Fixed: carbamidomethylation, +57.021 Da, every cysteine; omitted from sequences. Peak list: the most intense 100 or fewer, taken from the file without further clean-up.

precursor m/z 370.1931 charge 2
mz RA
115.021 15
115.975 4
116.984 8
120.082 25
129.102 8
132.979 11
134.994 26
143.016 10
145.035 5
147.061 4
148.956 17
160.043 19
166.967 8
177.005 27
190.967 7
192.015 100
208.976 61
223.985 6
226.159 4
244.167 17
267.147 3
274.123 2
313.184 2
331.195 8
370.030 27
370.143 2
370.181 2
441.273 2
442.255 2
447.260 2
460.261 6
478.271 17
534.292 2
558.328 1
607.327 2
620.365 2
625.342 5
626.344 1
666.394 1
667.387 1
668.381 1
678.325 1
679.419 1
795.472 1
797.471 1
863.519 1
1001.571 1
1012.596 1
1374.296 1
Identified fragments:
- F immonium, 120.082
- y(1)-H2O, 129.102
- y(2), 244.167
- y(3)-H2O, 313.184
- y(3), 331.195
- y(4)-H2O, 460.261
- y(4), 478.271
- y(5)-H2O, 607.327
- y(5), 625.342
- y(5) 13C, 626.344
Proposed sequence: GGFFSPK
Probability: 99%
Modified residues: none; Elemental formula: C36H50N8O9; Monoisotopic mass: 738.3701 Da; Share of listed intensity explained: 19%; Backbone bonds with an ion: 4 of 6; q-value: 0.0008; Species: Oryctolagus cuniculus; Observed mass: 738.372 Da

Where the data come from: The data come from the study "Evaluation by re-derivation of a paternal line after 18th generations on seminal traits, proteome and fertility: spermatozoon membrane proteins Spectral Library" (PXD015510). The sample was sourced from Oryctolagus cuniculus cuniculus. The study asks whether 18 generations of selection for daily growth in a paternal rabbit line changed seminal traits, seminal plasma and sperm proteome, and fertility, comparing two groups re-derived from vitrified embryos. This dataset is the spectral library for spermatozoon membrane proteins, built from a pool of all membrane samples. Pooled sperm membrane protein extracts resolved by 1D SDS-PAGE, 5 gel slices in-gel trypsin digested; nanoLC C18 30-min gradient on TripleTOF 5600, data-dependent acquisition for SWATH spectral library. The sample: strain: paternal line R; material: spermatozoa. Digestion was done with trypsin. Spectrometer: TripleTOF 5600.